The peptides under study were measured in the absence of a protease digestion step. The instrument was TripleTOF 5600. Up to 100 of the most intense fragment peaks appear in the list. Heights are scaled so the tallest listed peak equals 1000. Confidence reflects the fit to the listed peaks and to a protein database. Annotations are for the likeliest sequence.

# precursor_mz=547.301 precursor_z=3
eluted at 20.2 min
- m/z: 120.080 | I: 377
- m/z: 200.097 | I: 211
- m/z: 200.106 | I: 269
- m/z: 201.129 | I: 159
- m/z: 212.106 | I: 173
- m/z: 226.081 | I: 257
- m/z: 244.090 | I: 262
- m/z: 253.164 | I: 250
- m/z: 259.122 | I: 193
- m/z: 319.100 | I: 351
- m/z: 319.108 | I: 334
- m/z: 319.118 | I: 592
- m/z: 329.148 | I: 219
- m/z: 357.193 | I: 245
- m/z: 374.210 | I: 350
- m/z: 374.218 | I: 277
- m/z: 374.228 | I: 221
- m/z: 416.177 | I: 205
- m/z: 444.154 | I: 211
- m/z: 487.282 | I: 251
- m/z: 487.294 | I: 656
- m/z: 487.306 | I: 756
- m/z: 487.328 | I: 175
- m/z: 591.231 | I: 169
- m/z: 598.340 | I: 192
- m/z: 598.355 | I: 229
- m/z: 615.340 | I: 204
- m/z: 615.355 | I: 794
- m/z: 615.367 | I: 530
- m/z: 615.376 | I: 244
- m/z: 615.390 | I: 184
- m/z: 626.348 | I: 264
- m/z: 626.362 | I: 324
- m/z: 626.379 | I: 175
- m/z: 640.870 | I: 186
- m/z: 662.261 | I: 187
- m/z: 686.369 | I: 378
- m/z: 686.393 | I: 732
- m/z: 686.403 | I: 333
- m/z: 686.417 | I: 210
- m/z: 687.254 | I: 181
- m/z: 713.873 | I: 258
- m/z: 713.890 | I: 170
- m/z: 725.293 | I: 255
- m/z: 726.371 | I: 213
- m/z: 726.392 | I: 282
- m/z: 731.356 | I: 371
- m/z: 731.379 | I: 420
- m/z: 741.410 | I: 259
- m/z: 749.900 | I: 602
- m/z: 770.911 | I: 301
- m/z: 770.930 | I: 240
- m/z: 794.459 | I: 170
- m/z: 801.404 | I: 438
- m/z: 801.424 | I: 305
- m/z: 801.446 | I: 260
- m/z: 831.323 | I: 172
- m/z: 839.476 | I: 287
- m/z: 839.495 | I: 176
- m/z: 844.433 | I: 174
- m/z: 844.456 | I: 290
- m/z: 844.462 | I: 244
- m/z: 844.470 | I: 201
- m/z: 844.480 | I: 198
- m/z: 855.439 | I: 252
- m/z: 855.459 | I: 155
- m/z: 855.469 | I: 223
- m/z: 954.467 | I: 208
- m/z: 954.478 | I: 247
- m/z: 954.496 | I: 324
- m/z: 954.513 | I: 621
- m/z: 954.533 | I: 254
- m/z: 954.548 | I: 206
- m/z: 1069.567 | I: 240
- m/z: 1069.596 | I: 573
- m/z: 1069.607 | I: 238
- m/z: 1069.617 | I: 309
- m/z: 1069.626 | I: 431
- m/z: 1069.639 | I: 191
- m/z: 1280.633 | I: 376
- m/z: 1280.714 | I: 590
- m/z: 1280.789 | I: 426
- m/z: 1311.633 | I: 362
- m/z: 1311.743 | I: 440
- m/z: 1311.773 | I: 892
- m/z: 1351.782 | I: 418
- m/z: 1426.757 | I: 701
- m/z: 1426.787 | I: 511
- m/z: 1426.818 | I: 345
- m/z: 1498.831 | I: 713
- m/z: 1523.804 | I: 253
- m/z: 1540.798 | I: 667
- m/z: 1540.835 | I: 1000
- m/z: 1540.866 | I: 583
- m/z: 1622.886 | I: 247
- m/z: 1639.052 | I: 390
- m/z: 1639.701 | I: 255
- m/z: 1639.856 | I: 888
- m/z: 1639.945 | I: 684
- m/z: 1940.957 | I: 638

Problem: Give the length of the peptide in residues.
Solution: A total of 15 residues.

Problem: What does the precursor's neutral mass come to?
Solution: 1638.881 Da, obtained as 3 × (m/z − 1.00728).

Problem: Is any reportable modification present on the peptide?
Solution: No, nothing to report.

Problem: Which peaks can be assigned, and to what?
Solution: {"374.22": "y3 +RQA", "487.29": "y4 +L", "615.36": "y5 +Q", "686.39": "y6 +A", "801.42": "y7 +D", "1311.74": "y12", "1426.79": "y13 +D", "713.89": "y13++", "1540.84": "y14 +N", "770.91": "y14++", "329.15": "b3 +VND", "598.34": "b5 +LR", "726.39": "b7 +GA", "839.48": "b8 +L", "954.50": "b9 +D", "200.11": "y2-H2O", "357.19": "y3-NH3", "1523.80": "y14-NH3"}

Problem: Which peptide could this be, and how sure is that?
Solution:
- VNDLRGALDAQLRQA 99%